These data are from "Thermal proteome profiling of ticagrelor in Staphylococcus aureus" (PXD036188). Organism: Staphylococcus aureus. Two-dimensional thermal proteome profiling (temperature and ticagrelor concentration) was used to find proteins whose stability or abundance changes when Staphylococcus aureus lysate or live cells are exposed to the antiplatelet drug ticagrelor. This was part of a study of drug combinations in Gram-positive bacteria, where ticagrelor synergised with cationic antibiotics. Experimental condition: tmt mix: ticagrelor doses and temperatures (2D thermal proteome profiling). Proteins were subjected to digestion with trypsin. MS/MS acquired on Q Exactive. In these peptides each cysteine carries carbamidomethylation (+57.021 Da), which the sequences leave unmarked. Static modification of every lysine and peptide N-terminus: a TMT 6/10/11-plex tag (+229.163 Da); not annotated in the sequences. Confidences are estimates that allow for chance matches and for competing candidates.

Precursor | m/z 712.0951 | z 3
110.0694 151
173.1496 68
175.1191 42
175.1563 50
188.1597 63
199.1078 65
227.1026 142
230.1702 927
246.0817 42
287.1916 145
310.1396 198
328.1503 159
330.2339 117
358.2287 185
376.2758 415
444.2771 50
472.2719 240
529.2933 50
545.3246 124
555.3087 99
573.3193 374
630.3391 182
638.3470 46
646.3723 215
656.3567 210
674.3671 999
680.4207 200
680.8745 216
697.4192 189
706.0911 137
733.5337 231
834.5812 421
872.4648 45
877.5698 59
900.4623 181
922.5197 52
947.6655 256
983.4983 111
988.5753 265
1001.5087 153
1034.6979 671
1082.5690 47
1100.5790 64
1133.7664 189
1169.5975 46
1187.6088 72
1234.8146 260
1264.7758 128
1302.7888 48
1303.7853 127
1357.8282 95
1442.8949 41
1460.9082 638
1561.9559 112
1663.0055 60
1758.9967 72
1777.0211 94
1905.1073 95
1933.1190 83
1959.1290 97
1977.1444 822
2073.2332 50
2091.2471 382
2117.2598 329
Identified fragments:
* 674.3671 = b5
* 230.1702 = whole tag
* 1034.6979 = y5
* 1460.9082 = y9
* 834.5812 = y3
* 376.2758 = y1
* 573.3193 = b4
* 1234.8146 = y7
* 947.6655 = y4
* 472.2719 = b3
* 733.5337 = y2
* 646.3723 = a5
* 656.3567 = b5-H2O
* 310.1396 = int(TPE-H2O)
* 1133.7664 = y6
* 358.2287 = b2
* 900.4623 = b7
* 328.1503 = int(TPE)
* 1001.5087 = b8
* 287.1916 = b1
* 227.1026 = int(PE)
* 706.0911 = parent-H2O+++
* 545.3246 = a4
* 330.2339 = a2
* 1561.9559 = y10
* 983.4983 = b8-H2O
* 555.3087 = b4-H2O
* 1758.9967 = b13
* 1187.6088 = b10
* 199.1078 = int(TP)
* 1100.5790 = b9
* 1663.0055 = y11
* 444.2771 = a3
* 1082.5690 = b9-H2O
* 1169.5975 = b10-H2O
* 872.4648 = a7
* 1442.8949 = y9-H2O
First choice: GANTTPETVSLTKK
Certainty: very high
Elemental formula: C85[13C]12H167N20[15N]3O29
Intensity explained: 68%
Bond coverage: 12 of 13
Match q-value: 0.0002
From protein: UDP-N-acetylmuramoyl-L-alanyl-D-glutamate--L-lysine ligase (murE, P65479)
Species: Staphylococcus aureus
Precursor neutral mass: 2133.263 Da
Residues whose order the peaks leave open: P6-E7